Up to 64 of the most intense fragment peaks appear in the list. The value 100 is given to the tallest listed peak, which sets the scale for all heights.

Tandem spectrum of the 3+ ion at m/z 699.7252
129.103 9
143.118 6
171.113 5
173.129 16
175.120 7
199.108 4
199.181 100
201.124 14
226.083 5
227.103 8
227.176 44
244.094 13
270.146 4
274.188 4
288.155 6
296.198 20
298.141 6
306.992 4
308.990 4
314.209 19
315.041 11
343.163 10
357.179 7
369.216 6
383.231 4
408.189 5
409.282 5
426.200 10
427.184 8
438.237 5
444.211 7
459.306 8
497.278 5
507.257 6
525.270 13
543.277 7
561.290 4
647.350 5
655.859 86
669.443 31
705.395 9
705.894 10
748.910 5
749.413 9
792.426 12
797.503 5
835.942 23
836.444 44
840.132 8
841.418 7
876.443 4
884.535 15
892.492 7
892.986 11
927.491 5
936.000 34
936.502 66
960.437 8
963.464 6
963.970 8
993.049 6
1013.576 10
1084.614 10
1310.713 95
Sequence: IISLSSSVPEAESQPIGKVR [almost certain]
Chemical formula: C91H157N25O31 | Calculated mass: 2096.1477 Da | Error: +2.9 ppm | Explained intensity: 81% | Source protein: Protein cordon-bleu (COBL, O75128) | Residues: 749-768
Explained peaks: 199.181 = a2, 1310.713 = y12, 655.859 = y12++, 936.502 = y18++ 13C, 227.176 = b2, 836.444 = y16++ 13C, 936.000 = y18++, 669.443 = y6, 835.942 = y16++, 296.198 = b3-H2O, 314.209 = b3, 173.129 = int IS-CO, 884.535 = y8, 201.124 = int IS, 792.426 = y15++, 892.986 = y17++ 13C, 1013.576 = y9, 1084.614 = y10, 705.894 = y13++ 13C, 705.395 = y13++, 749.413 = y14++ 13C, 227.103 = int PE, 427.184 = int PEAE, 459.306 = y4, 892.492 = y17++, 175.120 = y1, 143.118 = int IG-CO, 298.141 = int PEA, 288.155 = int SLS, 647.350 = y12-NH3++, 927.491 = y18-NH3++, 748.910 = y14++, 171.113 = int IG, 409.282 = b4-H2O, 797.503 = y7, 199.108 = int PE-CO, 270.146 = int SLS-H2O, 274.188 = y2

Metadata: The sample originates from Homo sapiens. The enzyme used for digestion was trypsin. The technique used to fragment the peptides was HCD.